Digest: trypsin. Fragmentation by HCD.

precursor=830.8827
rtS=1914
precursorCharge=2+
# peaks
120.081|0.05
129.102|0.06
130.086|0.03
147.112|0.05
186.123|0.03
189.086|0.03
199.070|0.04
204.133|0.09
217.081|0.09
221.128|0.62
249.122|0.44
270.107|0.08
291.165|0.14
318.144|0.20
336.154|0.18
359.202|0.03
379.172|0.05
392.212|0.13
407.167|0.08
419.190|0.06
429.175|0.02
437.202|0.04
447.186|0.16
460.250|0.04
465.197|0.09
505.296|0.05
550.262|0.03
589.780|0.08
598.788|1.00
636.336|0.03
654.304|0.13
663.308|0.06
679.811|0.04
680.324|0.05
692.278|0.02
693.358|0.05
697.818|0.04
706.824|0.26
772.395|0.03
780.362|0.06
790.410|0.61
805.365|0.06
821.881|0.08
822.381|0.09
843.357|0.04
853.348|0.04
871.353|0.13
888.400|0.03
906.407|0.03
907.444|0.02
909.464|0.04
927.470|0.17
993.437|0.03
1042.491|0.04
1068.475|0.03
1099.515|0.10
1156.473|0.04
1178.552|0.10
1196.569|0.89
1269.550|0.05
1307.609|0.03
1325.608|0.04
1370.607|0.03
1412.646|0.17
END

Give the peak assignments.
147.112 [y1], 204.133 [y2], 291.165 [y3], 392.212 [y4], 505.296 [y5], 636.336 [y6], 693.358 [y7], 790.410 [y8], 927.470 [y9], 1042.491 [y10], 1099.515 [y11], 550.262 [y11++], 1196.569 [y12], 598.788 [y12++], 1325.608 [y13], 663.308 [y13++], 1412.646 [y14], 706.824 [y14++], 780.362 [y15++], 249.122 [b2], 336.154 [b3], 465.197 [b4], 871.353 [b8], 1156.473 [b11], 1269.550 [b12], 1370.607 [b13], 129.102 [y1-H2O], 130.086 [y1-NH3], 186.123 [y2-H2O], 772.395 [y8-H2O], 909.464 [y9-H2O], 1178.552 [y12-H2O], 589.780 [y12-H2O++], 1307.609 [y13-H2O], 654.304 [y13-H2O++], 697.818 [y14-H2O++], 318.144 [b3-H2O], 447.186 [b4-H2O], 853.348 [b8-H2O], 221.128 [a2], 437.202 [a4], 843.357 [a8], 821.881 [parent-H2O++], 189.086 [int. TS], 199.070 [int. SE-H2O], 217.081 [int. SE], 270.107 [int. PGD], 407.167 [int. PGDH], 120.081 [imm. F], 822.381 [parent-H2O++ iso1]

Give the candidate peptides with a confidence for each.
#1 TFSEPGDHPGMLTSGK (confident)

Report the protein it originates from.
Uridine-cytidine kinase 1 (UCK1, Q9HA47), residues 251 to 266.

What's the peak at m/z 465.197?
You are looking at b4 at m/z 465.197, which corresponds to the first 4 residues (TFSE), charge 1+.